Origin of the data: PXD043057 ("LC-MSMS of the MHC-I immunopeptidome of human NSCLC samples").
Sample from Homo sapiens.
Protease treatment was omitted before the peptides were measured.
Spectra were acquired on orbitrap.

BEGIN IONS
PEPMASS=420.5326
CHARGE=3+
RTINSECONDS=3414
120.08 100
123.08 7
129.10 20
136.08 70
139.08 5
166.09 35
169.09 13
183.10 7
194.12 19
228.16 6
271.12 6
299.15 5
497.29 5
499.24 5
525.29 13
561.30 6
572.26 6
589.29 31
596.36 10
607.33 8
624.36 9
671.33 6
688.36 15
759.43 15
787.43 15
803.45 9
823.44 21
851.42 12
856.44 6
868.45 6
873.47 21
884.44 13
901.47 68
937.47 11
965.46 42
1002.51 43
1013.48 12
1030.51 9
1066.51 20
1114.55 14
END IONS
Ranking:
#1 RRM(ox)EVYNEF - 99%
Modifications: oxidation on M3 | Backbone bonds with an ion: 5 of 8 | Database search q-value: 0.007 | Protein: Probable ATP-dependent RNA helicase DDX10 (DDX10, Q13206) | Measured neutral mass: 1258.576 Da
Annotated peaks: 120.08 (immonium F) | 136.08 (immonium Y) | 166.09 (y1) | 525.29 (b4-CH4SO) | 561.30 (a4) | 572.26 (b4-NH3) | 589.29 (b4) | 624.36 (b5-CH4SO) | 671.33 (b5-NH3) | 688.36 (b5) | 787.43 (b6-CH4SO) | 851.42 (b6) | 901.47 (b7-CH4SO) | 937.47 (a7) | 965.46 (b7) | 1030.51 (b8-CH4SO)